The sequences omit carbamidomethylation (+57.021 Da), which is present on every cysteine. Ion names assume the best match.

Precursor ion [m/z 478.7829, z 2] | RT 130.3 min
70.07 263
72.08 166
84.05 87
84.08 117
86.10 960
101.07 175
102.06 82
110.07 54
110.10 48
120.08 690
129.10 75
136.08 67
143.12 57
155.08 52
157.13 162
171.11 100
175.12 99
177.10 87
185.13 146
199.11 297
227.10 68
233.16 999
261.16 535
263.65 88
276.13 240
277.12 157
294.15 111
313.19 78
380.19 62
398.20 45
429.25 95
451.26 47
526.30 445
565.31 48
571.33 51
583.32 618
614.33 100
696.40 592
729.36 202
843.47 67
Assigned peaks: Imm-P = 70.07, Imm-K-NH3 = 84.08, Imm-L/I = 86.10, Imm-F = 120.08, y1-H2O+ = 129.10, internal LG-CO = 143.12, internal GP = 155.08, internal LG = 171.11, a2+ = 233.16, b2+ = 261.16, y6++ = 263.65, internal PPGAG = 380.19, y5+ = 429.25, y6+ = 526.30, y7+ = 583.32, y8+ = 696.40, y9+ = 843.47
Possible sequences: {"IFLGPPGAGK": 0.50, "LFLGPPGAGK": 0.50}
I/L variants: identical fragment masses.
Observed mass: 955.551 Da

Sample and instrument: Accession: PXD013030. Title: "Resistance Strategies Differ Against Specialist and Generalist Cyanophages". The sample: organism: Synechococcus; treatment: cyanophage infection. The proteins were cleaved with trypsin. Fragmentation was carried out by HCD, with Q Exactive as the instrument.